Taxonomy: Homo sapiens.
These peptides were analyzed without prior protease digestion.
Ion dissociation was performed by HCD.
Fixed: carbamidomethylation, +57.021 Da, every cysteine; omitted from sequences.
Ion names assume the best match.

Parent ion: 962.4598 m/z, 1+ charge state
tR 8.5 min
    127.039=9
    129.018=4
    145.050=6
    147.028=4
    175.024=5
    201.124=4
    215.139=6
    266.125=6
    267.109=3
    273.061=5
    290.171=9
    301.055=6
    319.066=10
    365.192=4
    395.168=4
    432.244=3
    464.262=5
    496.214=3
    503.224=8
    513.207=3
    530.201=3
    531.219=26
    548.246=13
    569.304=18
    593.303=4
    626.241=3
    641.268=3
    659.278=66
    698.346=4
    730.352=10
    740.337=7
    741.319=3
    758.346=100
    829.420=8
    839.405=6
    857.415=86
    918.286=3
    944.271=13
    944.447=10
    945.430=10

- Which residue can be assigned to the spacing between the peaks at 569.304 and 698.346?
  The spacing comes out at 129.042. That corresponds to glutamate (E), residue mass 129.043.

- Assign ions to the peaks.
    432.244 y4
  569.304 y5 +H
  698.346 y6 +E
  531.219 b4
  659.278 b5 +Q
  758.346 b6 +V
  857.415 b7 +V
  513.207 b4-H2O
  641.268 b5-H2O
  740.337 b6-H2O
  741.319 b6-NH3
  839.405 b7-H2O
  503.224 a4
  730.352 a6
  829.420 a7
  944.447 parent-H2O
  945.430 parent-NH3
  266.125 internal-HQ
  267.109 internal-EH
  365.192 internal-HQV
  395.168 internal-EHQ
  464.262 internal-HQVV
  496.214 internal-TEHQ

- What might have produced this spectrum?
  * YTEHQVVS [0.99]

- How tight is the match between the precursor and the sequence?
  Using the theoretical m/z of 962.4578, one obtains an error of +2.1 ppm.